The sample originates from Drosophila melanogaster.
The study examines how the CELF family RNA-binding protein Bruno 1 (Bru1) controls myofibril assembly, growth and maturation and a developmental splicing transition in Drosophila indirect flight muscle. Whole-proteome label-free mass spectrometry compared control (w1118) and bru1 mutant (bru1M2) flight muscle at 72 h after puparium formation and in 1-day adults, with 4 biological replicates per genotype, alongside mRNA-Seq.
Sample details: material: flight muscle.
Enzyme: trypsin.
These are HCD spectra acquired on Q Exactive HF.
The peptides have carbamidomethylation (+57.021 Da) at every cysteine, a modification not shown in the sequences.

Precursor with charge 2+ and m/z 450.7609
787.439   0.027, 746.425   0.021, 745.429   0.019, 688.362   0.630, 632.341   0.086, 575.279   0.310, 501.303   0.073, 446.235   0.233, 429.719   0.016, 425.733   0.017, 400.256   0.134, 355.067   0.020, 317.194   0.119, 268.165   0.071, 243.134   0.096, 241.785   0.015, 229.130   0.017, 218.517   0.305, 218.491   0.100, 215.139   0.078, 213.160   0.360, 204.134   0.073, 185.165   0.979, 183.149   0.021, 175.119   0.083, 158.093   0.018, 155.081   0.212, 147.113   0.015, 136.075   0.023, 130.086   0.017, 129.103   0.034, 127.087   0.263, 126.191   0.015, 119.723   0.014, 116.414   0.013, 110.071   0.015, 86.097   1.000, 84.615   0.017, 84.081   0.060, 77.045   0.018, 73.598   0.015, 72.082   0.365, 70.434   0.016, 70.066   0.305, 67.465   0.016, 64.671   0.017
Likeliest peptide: LVLEEAAR
Estimated probability: 99%
Close rivals: none
Modifications: none | Calculated mass: 899.5076 Da | Mass error: -0.4 ppm | Source protein: T-complex protein 1 subunit delta (CCT4, Q9VK69) | Stretches of unproven order: none
Peak identities:
86.10 → L/I immonium
185.17 → a2
688.36 → y6
72.08 → V immonium
213.16 → b2
575.28 → y5
446.24 → y4
317.19 → y3
243.13 → internal LE
175.12 → y1
215.14 → internal LE-CO
787.44 → y7
158.09 → y1-NH3
229.13 → y2-NH3
Probable second peptide in the scan: GPLMTPVGK/2 at m/z 450.25, with y1 147.11, b2 155.08, y2 204.13, b3 268.17, y4 400.26, y5 501.30, y6 632.34, y7 745.43